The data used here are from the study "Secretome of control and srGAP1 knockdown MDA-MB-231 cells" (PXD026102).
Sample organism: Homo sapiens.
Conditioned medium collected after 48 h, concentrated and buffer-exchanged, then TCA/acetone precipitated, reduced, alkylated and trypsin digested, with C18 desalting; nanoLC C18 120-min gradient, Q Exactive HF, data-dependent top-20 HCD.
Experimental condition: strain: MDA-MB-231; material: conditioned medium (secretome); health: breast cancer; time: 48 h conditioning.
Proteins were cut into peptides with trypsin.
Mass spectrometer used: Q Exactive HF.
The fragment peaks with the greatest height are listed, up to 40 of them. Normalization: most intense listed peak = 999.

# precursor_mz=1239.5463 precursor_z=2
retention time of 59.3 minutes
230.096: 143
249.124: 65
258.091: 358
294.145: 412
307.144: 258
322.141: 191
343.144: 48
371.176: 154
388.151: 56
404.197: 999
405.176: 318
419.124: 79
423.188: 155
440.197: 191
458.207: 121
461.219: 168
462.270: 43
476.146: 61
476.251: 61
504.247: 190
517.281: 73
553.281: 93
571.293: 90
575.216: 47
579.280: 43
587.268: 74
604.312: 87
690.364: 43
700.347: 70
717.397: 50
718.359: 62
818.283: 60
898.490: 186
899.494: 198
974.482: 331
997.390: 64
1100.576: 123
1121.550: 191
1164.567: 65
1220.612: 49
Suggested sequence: (cam)-TYTVGC(cam)EEC(cam)TVFPC(cam)LSIPC(cam)K
P(correct): 70%
Fragment ions:
ion	m/z
internal-PC(cam)-CO	230.096
internal-PC(cam)	258.091
a2	294.145
y2	307.144
b2	322.141
internal-PC(cam)L	371.176
y3	404.197
b3-H2O	405.176
internal-C(cam)EE	419.124
b3	423.188
internal-PC(cam)LS	458.207
internal-GC(cam)EE	476.146
b4-H2O	504.247
y4	517.281
internal-PC(cam)LSI	571.293
b5	579.280
y5	604.312
y6	717.397
y8	974.482
b8	997.390
y9	1121.550
y10	1220.612